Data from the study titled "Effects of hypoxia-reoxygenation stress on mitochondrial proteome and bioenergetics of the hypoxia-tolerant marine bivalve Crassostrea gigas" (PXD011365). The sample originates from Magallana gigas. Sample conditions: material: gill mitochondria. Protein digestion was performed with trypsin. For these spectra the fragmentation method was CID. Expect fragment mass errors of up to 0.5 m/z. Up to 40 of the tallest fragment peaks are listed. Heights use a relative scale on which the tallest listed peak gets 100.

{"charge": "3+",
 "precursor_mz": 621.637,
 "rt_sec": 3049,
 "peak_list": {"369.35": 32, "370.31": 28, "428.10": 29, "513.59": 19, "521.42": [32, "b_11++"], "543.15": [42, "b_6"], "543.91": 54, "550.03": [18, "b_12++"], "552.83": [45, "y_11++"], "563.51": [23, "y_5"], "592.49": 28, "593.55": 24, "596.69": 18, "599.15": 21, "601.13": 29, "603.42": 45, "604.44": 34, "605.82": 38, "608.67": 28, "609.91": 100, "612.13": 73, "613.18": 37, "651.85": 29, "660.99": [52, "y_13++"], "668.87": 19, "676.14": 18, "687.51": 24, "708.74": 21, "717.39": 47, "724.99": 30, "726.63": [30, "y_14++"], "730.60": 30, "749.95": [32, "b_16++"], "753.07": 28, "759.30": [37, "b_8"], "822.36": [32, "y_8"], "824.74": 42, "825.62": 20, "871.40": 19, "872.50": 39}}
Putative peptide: VGALAMSEPNAGSDVVSMK - 90%
Modifications: none
Chemical formula: C77H131N21O28S2
Intensity explained: 26%
Bonds covered: 7 of 18
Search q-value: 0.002
Measured neutral mass: 1861.889 Da
Order not shown by the fragments: V1-A5, S7-E8, P9-A11, S13-D14, S17-K19